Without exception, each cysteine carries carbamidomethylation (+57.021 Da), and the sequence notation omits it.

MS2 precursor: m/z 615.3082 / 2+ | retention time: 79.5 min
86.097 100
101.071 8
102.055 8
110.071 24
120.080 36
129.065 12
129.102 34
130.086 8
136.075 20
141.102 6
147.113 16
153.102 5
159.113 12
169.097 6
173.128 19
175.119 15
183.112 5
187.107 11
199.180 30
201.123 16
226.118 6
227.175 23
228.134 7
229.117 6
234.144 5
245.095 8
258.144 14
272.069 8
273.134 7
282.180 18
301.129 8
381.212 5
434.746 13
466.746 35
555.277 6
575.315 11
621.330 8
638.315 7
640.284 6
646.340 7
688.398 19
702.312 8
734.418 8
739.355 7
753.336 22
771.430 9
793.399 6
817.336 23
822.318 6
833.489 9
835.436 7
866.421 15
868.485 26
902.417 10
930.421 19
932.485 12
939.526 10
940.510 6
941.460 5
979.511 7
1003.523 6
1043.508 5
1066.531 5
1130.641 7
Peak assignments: 147.113 [y1], 234.144 [y2], 381.212 [y3], 555.277 [y5], 702.312 [y6], 817.336 [y7], 930.421 [y8], 1043.508 [y9], 187.107 [b2], 129.102 [y1-18], 130.086 [y1-17], 638.315 [y6-64], 753.336 [y7-64], 866.421 [y8-64], 979.511 [y9-64], 169.097 [b2-18], 282.180 [b3-18], 159.113 [a2], 86.097 [immonium L/I], 120.080 [immonium F]
Plausible peptides:
#1 VSLIDM[Oxidation]SSFSK (prob. 99%)
Modifications: oxidation on M6; Theoretical neutral mass: 1228.6009 Da; Error: +0.7 ppm; Explained intensity: 43%; Backbone bonds with an ion: 8 of 10; Source protein: PDPR (MEDL_41293, A0A8S3T426); Position in protein: 340-350; Taxon: Mytilus edulis

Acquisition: Sample source (organism): Mytilus edulis. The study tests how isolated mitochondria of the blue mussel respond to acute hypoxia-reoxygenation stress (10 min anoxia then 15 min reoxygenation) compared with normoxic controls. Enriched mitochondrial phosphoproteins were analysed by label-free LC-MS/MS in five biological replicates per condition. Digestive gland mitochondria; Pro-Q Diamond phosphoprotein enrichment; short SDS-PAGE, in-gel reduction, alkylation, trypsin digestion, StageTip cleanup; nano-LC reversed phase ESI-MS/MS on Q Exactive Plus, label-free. Experimental condition: material: digestive gland mitochondria; extract: phosphoprotein enrichment; treatment: normoxic control. The proteins had been digested by trypsin.